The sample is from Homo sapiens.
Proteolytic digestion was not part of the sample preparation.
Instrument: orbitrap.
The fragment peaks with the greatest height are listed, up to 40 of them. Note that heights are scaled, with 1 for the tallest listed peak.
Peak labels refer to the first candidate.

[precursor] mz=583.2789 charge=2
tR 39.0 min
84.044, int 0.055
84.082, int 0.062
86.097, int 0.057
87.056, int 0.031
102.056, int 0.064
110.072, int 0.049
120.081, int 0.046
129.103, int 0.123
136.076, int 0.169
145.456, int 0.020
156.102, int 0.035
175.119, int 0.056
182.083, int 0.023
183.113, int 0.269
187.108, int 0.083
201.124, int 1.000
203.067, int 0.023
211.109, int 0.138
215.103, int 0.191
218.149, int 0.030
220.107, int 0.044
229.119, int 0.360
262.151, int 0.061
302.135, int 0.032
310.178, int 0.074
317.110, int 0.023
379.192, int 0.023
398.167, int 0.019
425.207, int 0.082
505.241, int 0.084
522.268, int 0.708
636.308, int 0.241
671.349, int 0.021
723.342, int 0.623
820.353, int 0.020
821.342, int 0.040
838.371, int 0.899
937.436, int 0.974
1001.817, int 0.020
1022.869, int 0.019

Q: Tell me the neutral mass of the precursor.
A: Using (m/z − 1.00728) × 2, the mass is 1164.543 Da.

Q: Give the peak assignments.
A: imm E-H2O = 84.044; imm N = 87.056; a1 = 102.056; imm Y = 136.076; y1 = 175.119; internal VD-CO = 187.108; a2 = 201.124; internal DS = 203.067; b2-H2O = 211.109; internal VD = 215.103; b2 = 229.119; y2 = 262.151; internal VDS = 302.135; b3-H2O = 310.178; internal DSN = 317.110; y4-NH3 = 505.241; y4 = 522.268; y5 = 636.308; y6 = 723.342; y7-H2O = 820.353; y7-NH3 = 821.342; y7 = 838.371; y8 = 937.436

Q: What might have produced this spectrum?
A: EVVDSNPYSR
ID confidence: high